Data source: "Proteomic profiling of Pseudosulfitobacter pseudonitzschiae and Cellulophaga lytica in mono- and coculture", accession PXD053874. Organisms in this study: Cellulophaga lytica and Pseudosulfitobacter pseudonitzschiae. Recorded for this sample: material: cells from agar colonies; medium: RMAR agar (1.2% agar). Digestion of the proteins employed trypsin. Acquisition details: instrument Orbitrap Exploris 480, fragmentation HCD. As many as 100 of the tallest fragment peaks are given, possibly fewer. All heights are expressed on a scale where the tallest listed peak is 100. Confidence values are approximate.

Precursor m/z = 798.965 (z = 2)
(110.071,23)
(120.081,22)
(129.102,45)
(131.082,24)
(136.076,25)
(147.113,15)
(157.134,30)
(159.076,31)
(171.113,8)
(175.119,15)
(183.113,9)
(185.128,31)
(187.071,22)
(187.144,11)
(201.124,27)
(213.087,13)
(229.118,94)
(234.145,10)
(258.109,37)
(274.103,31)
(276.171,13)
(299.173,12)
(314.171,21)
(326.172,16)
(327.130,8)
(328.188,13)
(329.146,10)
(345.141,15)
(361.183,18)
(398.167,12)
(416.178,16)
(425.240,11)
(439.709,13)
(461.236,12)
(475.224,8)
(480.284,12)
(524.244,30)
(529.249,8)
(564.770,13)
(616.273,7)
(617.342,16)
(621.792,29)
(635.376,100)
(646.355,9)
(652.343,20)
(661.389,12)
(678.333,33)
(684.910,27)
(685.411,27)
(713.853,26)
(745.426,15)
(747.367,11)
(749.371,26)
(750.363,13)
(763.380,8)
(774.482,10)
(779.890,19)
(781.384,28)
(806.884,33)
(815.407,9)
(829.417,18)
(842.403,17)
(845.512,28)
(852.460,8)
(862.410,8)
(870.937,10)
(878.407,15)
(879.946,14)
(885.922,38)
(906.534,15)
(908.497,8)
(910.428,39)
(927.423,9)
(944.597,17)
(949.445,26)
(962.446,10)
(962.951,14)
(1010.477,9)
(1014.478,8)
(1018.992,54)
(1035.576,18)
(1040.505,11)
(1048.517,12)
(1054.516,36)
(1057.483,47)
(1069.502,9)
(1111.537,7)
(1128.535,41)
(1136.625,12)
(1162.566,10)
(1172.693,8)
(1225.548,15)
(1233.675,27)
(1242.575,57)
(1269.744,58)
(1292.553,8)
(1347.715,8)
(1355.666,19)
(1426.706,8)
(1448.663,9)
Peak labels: [(147.113, "y1"), (234.145, "y2"), (661.389, "y6"), (845.512, "y8"), (1172.693, "y11"), (1269.744, "y12"), (635.376, "y12++"), (684.910, "y13++"), (229.118, "b2"), (328.188, "b3"), (425.240, "b4"), (129.102, "y1-H2O"), (1233.675, "b12-NH3"), (617.342, "b12-NH3++"), (201.124, "a2"), (326.172, "EVP internal"), (685.411, "y13++ iso1")]
Match: VEVPDLVALKDALSK, 0.99
Modifications: none
Chemical formula: C72H125N17O23
Matched intensity: 26%
Bond coverage: 7 of 14
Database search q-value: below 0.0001
Source protein: Cys/Met metabolism pyridoxal-phosphate-dependent protein (Celly_3067, F0RDE2)
Protein positions: 368-382
Observed mass: 1595.915 Da
Order taken from the database: V1-E2, D5-V7, A8-L9, K10-L13